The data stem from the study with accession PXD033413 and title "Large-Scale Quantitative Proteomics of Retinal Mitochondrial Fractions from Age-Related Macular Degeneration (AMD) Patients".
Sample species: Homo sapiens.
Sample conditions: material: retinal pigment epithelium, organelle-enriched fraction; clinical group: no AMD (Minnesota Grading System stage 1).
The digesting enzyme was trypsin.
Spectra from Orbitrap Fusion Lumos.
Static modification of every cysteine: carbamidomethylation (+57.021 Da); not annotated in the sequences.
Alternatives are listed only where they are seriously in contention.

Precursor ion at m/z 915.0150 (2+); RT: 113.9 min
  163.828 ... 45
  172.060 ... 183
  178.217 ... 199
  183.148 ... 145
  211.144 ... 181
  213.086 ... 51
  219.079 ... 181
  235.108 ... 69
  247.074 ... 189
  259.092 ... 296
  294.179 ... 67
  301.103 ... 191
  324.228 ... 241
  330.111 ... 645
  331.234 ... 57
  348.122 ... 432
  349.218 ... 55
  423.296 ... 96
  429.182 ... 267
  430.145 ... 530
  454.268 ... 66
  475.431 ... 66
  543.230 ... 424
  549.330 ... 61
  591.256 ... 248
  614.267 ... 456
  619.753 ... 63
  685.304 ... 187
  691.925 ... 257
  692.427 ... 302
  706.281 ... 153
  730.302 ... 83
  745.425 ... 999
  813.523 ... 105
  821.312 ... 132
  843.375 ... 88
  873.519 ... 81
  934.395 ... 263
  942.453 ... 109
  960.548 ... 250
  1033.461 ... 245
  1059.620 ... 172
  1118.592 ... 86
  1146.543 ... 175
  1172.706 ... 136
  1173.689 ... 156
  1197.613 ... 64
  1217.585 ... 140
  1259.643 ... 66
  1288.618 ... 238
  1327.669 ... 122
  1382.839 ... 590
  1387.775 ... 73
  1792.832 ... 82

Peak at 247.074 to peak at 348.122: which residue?
Peak-to-peak difference 101.048; matches threonine (T), residue mass 101.048.

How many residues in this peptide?
A total of 17 residues.

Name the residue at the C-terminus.
That is lysine (K).

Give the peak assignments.
219.079: a2, 247.074: b2, 294.179: internal-PPV, 324.228: internal-PIL, 330.111: b3-H2O, 348.122: b3, 423.296: internal-VPIL, 429.182: b4-H2O, 691.925: y13++, 692.427: y13++ 13C, 745.425: y7, 873.519: y8, 960.548: y9, 1059.620: y10, 1172.706: y11, 1382.839: y13

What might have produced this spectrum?
DMTVPILVSKPPVFTGK 0.99